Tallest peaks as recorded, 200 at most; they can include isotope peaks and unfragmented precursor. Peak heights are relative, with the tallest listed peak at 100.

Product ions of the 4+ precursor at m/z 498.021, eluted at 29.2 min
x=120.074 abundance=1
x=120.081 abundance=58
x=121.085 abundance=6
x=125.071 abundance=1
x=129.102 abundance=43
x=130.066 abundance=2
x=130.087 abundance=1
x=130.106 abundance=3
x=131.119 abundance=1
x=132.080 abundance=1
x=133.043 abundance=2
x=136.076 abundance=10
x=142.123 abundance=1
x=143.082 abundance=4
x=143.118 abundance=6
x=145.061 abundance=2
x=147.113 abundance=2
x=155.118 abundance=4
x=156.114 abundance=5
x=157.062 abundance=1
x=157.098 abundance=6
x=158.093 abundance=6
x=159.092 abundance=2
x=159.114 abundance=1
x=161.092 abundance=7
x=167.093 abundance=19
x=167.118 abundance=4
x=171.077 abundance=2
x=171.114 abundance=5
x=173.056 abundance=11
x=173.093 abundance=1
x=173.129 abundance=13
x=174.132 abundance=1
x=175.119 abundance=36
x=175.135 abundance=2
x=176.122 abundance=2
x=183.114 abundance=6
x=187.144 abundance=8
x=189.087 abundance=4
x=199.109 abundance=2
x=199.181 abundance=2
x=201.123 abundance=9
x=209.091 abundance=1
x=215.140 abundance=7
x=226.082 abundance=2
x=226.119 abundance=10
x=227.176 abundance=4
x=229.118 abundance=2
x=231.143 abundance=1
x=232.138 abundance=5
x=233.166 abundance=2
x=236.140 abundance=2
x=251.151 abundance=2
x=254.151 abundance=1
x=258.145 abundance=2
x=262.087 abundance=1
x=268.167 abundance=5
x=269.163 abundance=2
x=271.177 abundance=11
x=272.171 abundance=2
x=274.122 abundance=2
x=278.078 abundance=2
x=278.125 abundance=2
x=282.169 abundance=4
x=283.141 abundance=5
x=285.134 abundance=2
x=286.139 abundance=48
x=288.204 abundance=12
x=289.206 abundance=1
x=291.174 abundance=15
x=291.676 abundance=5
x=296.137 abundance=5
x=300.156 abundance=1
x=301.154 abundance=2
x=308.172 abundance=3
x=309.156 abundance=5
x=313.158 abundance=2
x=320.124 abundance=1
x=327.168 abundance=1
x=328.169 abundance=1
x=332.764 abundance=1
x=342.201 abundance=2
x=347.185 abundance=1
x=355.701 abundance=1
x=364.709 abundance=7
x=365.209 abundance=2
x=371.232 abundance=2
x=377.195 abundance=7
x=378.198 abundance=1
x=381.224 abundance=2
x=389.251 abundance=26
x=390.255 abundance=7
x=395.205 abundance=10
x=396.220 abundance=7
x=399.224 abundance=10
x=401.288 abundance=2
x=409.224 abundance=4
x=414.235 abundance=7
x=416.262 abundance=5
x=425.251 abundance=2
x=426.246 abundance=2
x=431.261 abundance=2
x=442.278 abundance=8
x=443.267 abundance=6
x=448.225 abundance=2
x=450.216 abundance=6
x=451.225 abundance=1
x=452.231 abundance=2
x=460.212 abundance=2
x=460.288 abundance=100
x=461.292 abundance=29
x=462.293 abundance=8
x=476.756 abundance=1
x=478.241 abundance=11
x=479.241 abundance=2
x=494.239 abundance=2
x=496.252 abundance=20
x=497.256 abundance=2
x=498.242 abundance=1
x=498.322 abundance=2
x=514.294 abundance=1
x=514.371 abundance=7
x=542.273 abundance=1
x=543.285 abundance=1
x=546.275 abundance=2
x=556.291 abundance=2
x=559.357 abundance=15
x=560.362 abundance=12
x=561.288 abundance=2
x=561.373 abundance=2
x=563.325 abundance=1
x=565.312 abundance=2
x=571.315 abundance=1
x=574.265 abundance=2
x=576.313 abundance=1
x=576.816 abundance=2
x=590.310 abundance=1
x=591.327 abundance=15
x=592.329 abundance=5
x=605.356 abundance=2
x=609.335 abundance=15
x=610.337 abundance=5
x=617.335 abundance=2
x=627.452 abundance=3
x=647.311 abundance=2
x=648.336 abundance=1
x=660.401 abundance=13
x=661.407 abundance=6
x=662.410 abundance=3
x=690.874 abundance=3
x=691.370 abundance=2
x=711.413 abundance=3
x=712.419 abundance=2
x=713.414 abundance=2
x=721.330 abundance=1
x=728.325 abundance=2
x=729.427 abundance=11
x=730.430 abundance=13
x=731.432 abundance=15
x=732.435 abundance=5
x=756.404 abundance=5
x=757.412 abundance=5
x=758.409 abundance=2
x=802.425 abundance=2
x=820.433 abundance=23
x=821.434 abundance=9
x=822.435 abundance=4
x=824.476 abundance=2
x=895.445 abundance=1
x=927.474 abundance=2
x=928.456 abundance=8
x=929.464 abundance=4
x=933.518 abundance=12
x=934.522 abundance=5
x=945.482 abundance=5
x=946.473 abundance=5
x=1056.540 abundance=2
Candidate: not identified
Neutral mass: 1988.055 Da

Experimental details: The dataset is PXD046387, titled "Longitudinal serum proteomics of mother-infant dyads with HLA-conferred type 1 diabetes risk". Species: Homo sapiens. Recorded for this sample: material: serum; clinical group: HLA-conferred type 1 diabetes risk. Cleaved with trypsin. The mass spectrometer used was Q Exactive HF, with HCD as the fragmentation method.